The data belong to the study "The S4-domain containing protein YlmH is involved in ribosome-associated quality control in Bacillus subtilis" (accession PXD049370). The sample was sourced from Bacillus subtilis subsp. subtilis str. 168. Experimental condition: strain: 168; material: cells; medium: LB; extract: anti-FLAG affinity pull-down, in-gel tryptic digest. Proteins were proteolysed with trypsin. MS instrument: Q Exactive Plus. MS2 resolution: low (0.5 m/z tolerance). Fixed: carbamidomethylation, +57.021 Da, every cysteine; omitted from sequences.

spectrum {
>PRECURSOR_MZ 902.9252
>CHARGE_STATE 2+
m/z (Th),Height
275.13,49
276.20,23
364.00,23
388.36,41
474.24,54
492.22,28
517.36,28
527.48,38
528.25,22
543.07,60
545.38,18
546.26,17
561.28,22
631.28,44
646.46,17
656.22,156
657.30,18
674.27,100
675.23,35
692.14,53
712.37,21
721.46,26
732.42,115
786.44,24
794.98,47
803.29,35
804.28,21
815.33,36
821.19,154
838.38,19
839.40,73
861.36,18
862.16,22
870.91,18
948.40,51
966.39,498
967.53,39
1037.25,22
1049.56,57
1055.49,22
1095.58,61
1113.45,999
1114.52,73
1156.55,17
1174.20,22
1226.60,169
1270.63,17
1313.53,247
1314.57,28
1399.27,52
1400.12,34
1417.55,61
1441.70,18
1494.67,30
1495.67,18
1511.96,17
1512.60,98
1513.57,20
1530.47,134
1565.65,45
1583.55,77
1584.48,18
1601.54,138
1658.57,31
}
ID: ESFQSIFSM[+15.9949]TNEIAGK (confident, 99%)
PTMs: oxidation on M9
Share of listed intensity explained: 78%
Bond coverage: 12 of 15
From protein: Methyl-accepting chemotaxis protein McpB (mcpB, P39215)
Residues: 570-585
Observed mass: 1803.836 Da
Residues whose order the peaks leave open: E1-S2, S8-M9, G15-K16
Peaks accounted for:
- 1113.45: y10+
- 966.39: y9+
- 1313.53: y12+
- 1226.60: y11+
- 821.19: b7-H2O+
- 1601.54: b14+
- 1530.47: b13+
- 732.42: y7+
- 674.27: b6-H2O+
- 1512.60: b13-H2O+
- 1583.55: b14-H2O+
- 1114.52: y10+ iso1
- 839.40: b7+
- 1417.55: b12+
- 1095.58: y10-H2O+
- 474.24: b4-H2O+
- 692.14: b6+
- 948.40: y9-H2O+
- 275.13: y3+
- 794.98: y14++
- 631.28: y6+
- 388.36: y4+
- 967.53: y9+ iso1
- 492.22: b4+
- 1314.57: y12+ iso1
- 517.36: y5+
- 721.46: y13++
- 364.00: b3+
- 561.28: b5-H2O+
- 1055.49: b9-H2O+
- 861.36: y8-H2O+